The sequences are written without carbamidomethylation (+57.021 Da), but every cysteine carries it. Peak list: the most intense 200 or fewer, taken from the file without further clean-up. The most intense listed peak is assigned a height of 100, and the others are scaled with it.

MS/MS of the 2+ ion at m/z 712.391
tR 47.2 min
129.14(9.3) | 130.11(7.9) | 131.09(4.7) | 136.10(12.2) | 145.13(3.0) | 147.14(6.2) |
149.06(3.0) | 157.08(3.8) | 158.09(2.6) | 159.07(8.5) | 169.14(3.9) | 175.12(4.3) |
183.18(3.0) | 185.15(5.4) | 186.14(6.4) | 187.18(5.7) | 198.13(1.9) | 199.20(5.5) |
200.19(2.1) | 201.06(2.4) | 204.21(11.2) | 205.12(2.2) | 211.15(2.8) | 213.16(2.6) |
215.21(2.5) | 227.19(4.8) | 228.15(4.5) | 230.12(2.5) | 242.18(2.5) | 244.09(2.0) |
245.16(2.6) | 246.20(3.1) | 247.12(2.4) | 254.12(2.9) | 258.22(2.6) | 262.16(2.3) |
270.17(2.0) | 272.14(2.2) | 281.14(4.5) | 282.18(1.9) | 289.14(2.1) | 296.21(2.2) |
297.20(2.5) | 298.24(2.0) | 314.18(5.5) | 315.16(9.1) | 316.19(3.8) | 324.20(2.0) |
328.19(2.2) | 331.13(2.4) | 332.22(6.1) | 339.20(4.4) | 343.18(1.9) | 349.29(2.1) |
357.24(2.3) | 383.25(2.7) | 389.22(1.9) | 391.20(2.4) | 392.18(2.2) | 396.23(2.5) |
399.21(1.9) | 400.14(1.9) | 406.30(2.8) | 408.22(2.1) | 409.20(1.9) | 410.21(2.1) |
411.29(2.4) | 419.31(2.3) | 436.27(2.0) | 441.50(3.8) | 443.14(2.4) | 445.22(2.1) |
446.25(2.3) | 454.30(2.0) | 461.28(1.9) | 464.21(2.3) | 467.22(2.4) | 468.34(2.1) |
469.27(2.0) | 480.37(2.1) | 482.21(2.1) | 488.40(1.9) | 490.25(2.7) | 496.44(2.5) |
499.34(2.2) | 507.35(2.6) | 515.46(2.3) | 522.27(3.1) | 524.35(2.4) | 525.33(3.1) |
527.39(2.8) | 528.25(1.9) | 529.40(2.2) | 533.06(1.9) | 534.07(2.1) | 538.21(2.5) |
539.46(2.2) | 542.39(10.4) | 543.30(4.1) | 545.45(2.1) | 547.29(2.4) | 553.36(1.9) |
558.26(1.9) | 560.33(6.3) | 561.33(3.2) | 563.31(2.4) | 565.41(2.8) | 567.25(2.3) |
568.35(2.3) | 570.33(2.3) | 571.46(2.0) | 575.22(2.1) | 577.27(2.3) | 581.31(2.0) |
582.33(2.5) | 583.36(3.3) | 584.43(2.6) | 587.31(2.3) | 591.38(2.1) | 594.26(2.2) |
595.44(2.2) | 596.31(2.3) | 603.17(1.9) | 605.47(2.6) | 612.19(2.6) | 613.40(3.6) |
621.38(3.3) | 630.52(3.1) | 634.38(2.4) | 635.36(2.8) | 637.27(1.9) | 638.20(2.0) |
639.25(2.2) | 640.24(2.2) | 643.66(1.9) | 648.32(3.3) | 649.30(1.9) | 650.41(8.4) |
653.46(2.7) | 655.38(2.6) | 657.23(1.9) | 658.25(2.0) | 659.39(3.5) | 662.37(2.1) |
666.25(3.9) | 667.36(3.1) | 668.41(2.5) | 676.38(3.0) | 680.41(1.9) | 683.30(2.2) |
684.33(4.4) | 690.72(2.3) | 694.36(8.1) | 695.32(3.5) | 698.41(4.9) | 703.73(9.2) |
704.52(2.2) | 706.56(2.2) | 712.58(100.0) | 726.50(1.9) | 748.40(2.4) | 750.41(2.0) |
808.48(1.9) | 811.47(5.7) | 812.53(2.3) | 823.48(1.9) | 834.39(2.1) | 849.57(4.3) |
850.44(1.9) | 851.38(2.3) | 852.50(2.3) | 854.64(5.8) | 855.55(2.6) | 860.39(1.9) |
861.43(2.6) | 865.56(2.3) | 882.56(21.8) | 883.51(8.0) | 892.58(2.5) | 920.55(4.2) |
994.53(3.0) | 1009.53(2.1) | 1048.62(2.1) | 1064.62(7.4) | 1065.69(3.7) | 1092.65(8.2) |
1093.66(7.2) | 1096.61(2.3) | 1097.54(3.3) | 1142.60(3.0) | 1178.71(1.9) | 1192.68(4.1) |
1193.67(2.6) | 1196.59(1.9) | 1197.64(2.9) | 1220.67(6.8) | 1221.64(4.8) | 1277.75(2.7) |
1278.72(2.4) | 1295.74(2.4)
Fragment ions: 147.14 is y1, 204.21 is y2, 332.22 is y3, 542.39 is y5, 613.40 is y6, 726.50 is y7, 855.55 is y8, 254.12 is b2, 383.25 is b3, 698.41 is b5, 811.47 is b6, 882.56 is b7, 1092.65 is b9, 1220.67 is b10, 1277.75 is b11, 186.14 is y2-H2O, 524.35 is y5-H2O, 680.41 is b5-H2O, 129.14 is a1, 703.73 is prec-H2O++, 159.07 is imm W, 543.30 is y5 isotope, 812.53 is b6 isotope, 883.51 is b7 isotope, 1093.66 is b9 isotope, 1221.64 is b10 isotope, 1278.72 is b11 isotope
Call: RPEWELAPLQGK (confidence 0.99)
Mods: none
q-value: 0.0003
Protein: Uncharacterized protein (Tb08.11J15.150, Q57YP1)
Location: 222-233
Species: Trypanosoma brucei
Neutral mass: 1422.767 Da
Order not shown by the fragments: R1-P2, P8-L9

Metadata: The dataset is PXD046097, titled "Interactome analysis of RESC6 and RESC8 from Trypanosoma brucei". This sample is of Trypanosoma brucei origin. Biotin labelling (100 µM, 20 min), mitochondrial isolation, streptavidin bead pulldown, SDS-aided on-bead precipitation and trypsin digestion; nano-LC on a 65 cm CSH C18 column, Orbitrap Fusion Lumos, DDA with HCD and ion trap MS2. The sample: strain: procyclic form 29-13; material: mitochondrial extract; extract: streptavidin pulldown of biotinylated proteins; genotype: RESC6-TurboID, RESC14 RNAi. Digestion: trypsin. The measurements used Orbitrap Fusion Lumos as the mass spectrometer and HCD for fragmentation. MS2 resolution: low (0.5 m/z tolerance).